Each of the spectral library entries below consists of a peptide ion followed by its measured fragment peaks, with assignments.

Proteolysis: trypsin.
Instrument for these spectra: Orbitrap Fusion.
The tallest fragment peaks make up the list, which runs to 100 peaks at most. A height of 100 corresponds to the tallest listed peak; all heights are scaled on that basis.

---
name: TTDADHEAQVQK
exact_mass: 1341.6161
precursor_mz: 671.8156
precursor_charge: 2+
moz: [129.102, 130.086, 141.102, 147.112, 157.096, 169.097, 171.148, 173.422, 175.107, 185.091, 203.102, 226.118, 228.133, 240.133, 244.128, 257.160, 258.144, 275.170, 300.119, 302.097, 318.128, 374.239, 389.166, 420.221, 453.172, 466.203, 476.194, 476.687, 477.735, 485.198, 485.266, 502.297, 504.192, 513.254, 527.607, 527.938, 534.732, 536.279, 536.612, 542.282, 542.616, 542.949, 543.263, 551.280, 556.632, 556.969, 560.290, 562.255, 565.272, 565.960, 566.295, 570.671, 570.767, 573.334, 597.309, 612.289, 613.260, 621.291, 632.286, 639.237, 640.798, 641.269, 642.252, 645.290, 649.802, 653.806, 654.300, 662.329, 662.809, 663.308, 702.376, 745.375, 764.391, 764.893, 767.293, 770.293, 812.919, 813.394, 823.325, 839.434, 841.330, 858.357, 866.366, 900.415, 903.422, 951.386, 954.458, 969.387, 994.410, 995.403, 1025.496, 1040.460, 1050.449, 1068.455, 1123.512, 1140.523, 1143.537, 1179.493, 1196.512, 1214.542]
intensity: [63, 42, 12, 65, 12, 7, 12, 11, 35, 12, 36, 11, 15, 20, 15, 39, 62, 55, 22, 8, 32, 40, 9, 33, 8, 7, 11, 8, 10, 19, 7, 20, 16, 44, 6, 6, 14, 23, 12, 50, 47, 8, 8, 7, 8, 8, 8, 13, 9, 44, 62, 7, 99, 48, 54, 11, 16, 45, 9, 6, 22, 31, 9, 7, 27, 10, 20, 6, 81, 92, 52, 16, 23, 25, 12, 43, 15, 12, 7, 65, 42, 13, 11, 27, 6, 14, 45, 100, 6, 7, 25, 9, 12, 94, 6, 49, 7, 7, 48, 7]
assignment: ["y1-H2O", "y1-NH3", null, "y1", null, null, null, null, "a2", "b2-H2O", "b2", null, "int. QV", null, null, "y2-H2O", "y2-NH3", "y2", "b3-H2O", "int. DAD", "b3", "y3", "b4", "y7++", "int. ADHE", "int. HEAQ", "b9-H2O++", "b9-NH3++", "y8++", "b9++", "y4-NH3", "y4", "b5", "y9++", null, null, "b10++", null, null, null, null, null, null, null, null, null, null, "y10-NH3++", null, null, null, null, "y10++", "y5", null, "y11-H2O++", null, "y11++", null, null, null, null, null, null, null, null, null, null, "precursor-H2O++", "precursor-H2O++ isotope", "y6", null, null, null, null, "b7", null, null, "b8-H2O", "y7", "b8", null, null, null, null, "b9-H2O", "y8", "b9", null, null, "y9", "a10", "b10-H2O", "b10", null, "y10", null, "b11-NH3", "b11", null]
Certainty: confident

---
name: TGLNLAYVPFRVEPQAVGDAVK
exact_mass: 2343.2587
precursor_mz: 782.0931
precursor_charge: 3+
moz: [157.133, 158.352, 159.076, 169.133, 173.127, 175.119, 183.112, 185.129, 187.144, 200.139, 201.123, 226.120, 227.139, 228.134, 231.113, 235.108, 236.615, 254.152, 272.161, 282.180, 285.154, 299.171, 317.218, 341.183, 368.194, 369.180, 386.203, 387.195, 454.267, 482.263, 489.266, 499.287, 535.291, 552.313, 553.292, 570.327, 629.337, 634.327, 635.363, 640.329, 659.372, 660.312, 688.360, 695.690, 700.330, 706.344, 711.685, 712.356, 716.362, 729.340, 746.437, 747.405, 748.386, 752.413, 756.914, 795.396, 806.450, 815.430, 855.430, 857.482, 861.425, 866.448, 869.437, 870.428, 870.946, 884.477, 887.981, 891.473, 893.446, 897.451, 903.454, 915.472, 923.499, 928.474, 937.495, 939.497, 953.471, 962.498, 966.475, 978.467, 980.042, 991.476, 1003.018, 1028.562, 1029.030, 1037.060, 1059.547, 1100.537]
intensity: [7, 3, 6, 3, 3, 3, 3, 7, 3, 9, 5, 4, 4, 12, 6, 4, 3, 4, 9, 4, 4, 4, 9, 4, 6, 5, 13, 3, 12, 8, 7, 11, 4, 6, 5, 3, 3, 7, 5, 4, 4, 4, 3, 4, 4, 4, 3, 5, 8, 5, 9, 3, 5, 3, 46, 5, 33, 5, 5, 4, 4, 5, 4, 5, 5, 14, 73, 6, 4, 4, 5, 5, 100, 8, 4, 4, 9, 6, 5, 6, 27, 5, 8, 6, 4, 33, 9, 10]
assignment: ["int. LA-CO", null, "b2", null, null, null, null, "int. LA", null, "int. LN-CO", null, "int. PQ", null, "int. LN", null, "int. AY", null, "b3-H2O", "b3", null, "int. GLN", "int. NLA", "y3", null, "b4-H2O", "b4-NH3", "b4", null, null, "b5-NH3", "y5", "b5", null, "b6-H2O", "b6-NH3", "b6", "int. PFRVE", null, null, null, "y7", null, null, null, null, null, null, null, "b7-NH3", null, null, null, null, null, "y14++", null, "y15++", "b8-NH3", null, null, null, null, null, null, null, "y9", "y16++", null, null, null, null, null, "y17++", null, null, null, null, null, null, null, "y18++", null, null, "y19-NH3++", null, "y19++", "b10-NH3", null]
Certainty: confident

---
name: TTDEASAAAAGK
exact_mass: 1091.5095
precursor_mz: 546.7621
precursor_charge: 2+
moz: [112.076, 126.055, 129.102, 130.076, 130.086, 138.054, 141.066, 147.113, 157.097, 157.111, 159.076, 169.098, 171.076, 173.451, 175.107, 185.092, 186.123, 189.087, 199.072, 201.087, 203.102, 204.134, 217.082, 227.065, 228.133, 230.113, 244.165, 245.077, 245.167, 256.093, 256.125, 274.103, 275.171, 282.109, 283.140, 300.119, 301.153, 316.114, 318.130, 328.113, 341.147, 346.125, 346.208, 354.177, 366.130, 372.188, 385.136, 399.151, 403.143, 411.151, 417.164, 417.246, 417.528, 419.179, 425.215, 429.161, 436.708, 440.183, 443.227, 447.173, 456.176, 482.185, 484.740, 487.232, 488.283, 493.257, 496.237, 500.199, 501.214, 506.738, 515.744, 518.209, 527.209, 528.748, 529.249, 537.756, 557.302, 569.218, 570.243, 575.315, 587.235, 589.464, 598.244, 616.258, 646.352, 669.284, 687.297, 757.383, 775.393, 775.553, 800.340, 833.365, 872.408, 890.419, 973.468, 991.466, 1001.462]
intensity: [4, 1, 4, 2, 29, 1, 2, 3, 22, 2, 5, 1, 1, 4, 60, 15, 3, 2, 2, 1, 51, 13, 13, 1, 1, 2, 1, 16, 1, 5, 1, 1, 17, 2, 1, 15, 2, 9, 14, 2, 2, 6, 18, 3, 1, 3, 4, 2, 2, 1, 3, 15, 1, 3, 1, 6, 2, 1, 2, 7, 4, 3, 1, 4, 15, 6, 3, 4, 2, 2, 25, 3, 2, 2, 2, 7, 2, 2, 1, 57, 1, 1, 2, 4, 57, 1, 3, 6, 32, 2, 1, 1, 5, 100, 2, 6, 2]
assignment: [null, null, "y1-H2O", null, "y1-NH3", null, "int. AS-H2O", "y1", null, null, "int. AS", null, null, null, "a2", "b2-H2O", "y2-H2O", "int. TD-CO", "int. TD-H2O", "int. EA", "b2", "y2", "int. TD", "int. DE-H2O", null, "int. ASA", null, "int. DE", null, null, null, null, "y3", null, null, "b3-H2O", "int. ASAA", "int. DEA", "b3", "int. TDE-H2O", null, "int. TDE", "y4", null, null, null, null, null, "int. DEAS", null, "int. TDEA", "y5", null, "a4", null, "b4-H2O", "y10-H2O++", null, null, "b4", null, null, null, "y11-H2O++", "y6", null, "y11++", "b5-H2O", null, null, null, "b5", null, null, null, "precursor-H2O++", "y7-H2O", null, null, "y7", "b6-H2O", null, null, null, "y8", null, null, "y9-H2O", "y9", null, "b9-H2O", null, "y10-H2O", "y10", null, "y11", null]
Certainty: confident

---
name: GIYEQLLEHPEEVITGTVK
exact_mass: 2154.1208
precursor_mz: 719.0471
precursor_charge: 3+
moz: [171.112, 173.453, 187.144, 202.086, 215.138, 235.119, 240.098, 242.112, 243.133, 246.181, 247.110, 249.098, 258.108, 265.118, 267.108, 275.104, 289.154, 293.112, 334.176, 353.182, 355.233, 356.218, 371.192, 380.193, 404.251, 421.171, 435.222, 463.220, 466.268, 484.277, 493.275, 505.298, 534.256, 536.798, 558.973, 568.300, 576.311, 591.276, 596.322, 604.309, 605.327, 618.383, 621.337, 623.808, 624.309, 647.336, 651.338, 656.343, 660.842, 662.346, 669.848, 676.363, 680.850, 704.362, 707.365, 708.029, 708.878, 713.039, 717.441, 726.390, 750.379, 768.372, 773.925, 774.419, 776.385, 782.932, 802.914, 829.443, 837.955, 838.451, 846.491, 846.962, 875.439, 885.446, 893.966, 902.477, 911.482, 913.440, 931.462, 935.425, 939.969, 940.467, 944.431, 947.485, 975.009, 975.520, 984.013, 984.506, 993.014, 1054.565, 1072.587, 1209.647, 1211.666, 1222.606, 1245.610, 1246.616, 1320.656, 1338.685, 1367.654, 1451.777]
intensity: [12, 6, 3, 3, 3, 3, 3, 3, 3, 5, 8, 4, 4, 23, 7, 3, 7, 34, 15, 4, 4, 3, 3, 8, 7, 18, 3, 9, 5, 3, 4, 12, 7, 15, 6, 3, 3, 4, 10, 5, 25, 9, 4, 5, 7, 5, 3, 6, 10, 9, 14, 3, 3, 6, 3, 3, 3, 8, 5, 52, 4, 5, 3, 3, 3, 60, 3, 6, 22, 63, 8, 58, 5, 4, 9, 26, 74, 8, 2, 3, 4, 8, 3, 3, 4, 13, 5, 9, 100, 4, 74, 22, 4, 3, 2, 6, 3, 10, 3, 5]
assignment: ["b2", null, "int. IT-CO", null, "int. IT", "int. HP", "int. EQ-H2O", null, "int. LE", "y2", null, "int. EH-H2O", "int. EQ", "int. YE-CO", "int. EH", "int. YE-H2O", null, "int. YE", "b3", "int. EQL-H2O", "int. QLL", "int. LLE", "int. EQL", "int. LEH", "y4", "int. YEQ", "a4", "b4", null, "int. EQLL", "int. LLEH", "y5", "int. IYEQ", "y10++", null, "int. PEEVI", null, "b5", "y11-H2O++", null, "y11++", "y6", null, null, null, null, null, null, "y12-H2O++", "y17+++", "y12++", "a6", null, "b6", null, null, null, "precursor-H2O+++", null, "y13++", null, null, "y14-H2O++", "y14-NH3++", null, "y14++", null, null, "y15-H2O++", "y15-NH3++", "y8", "y15++", null, null, null, "y16-H2O++", "y16++", null, null, null, null, null, null, null, null, null, "y17-H2O++", "y17-NH3++", "y17++", null, "y10", "y11", null, null, null, null, null, "y12", null, "y13"]
Certainty: confident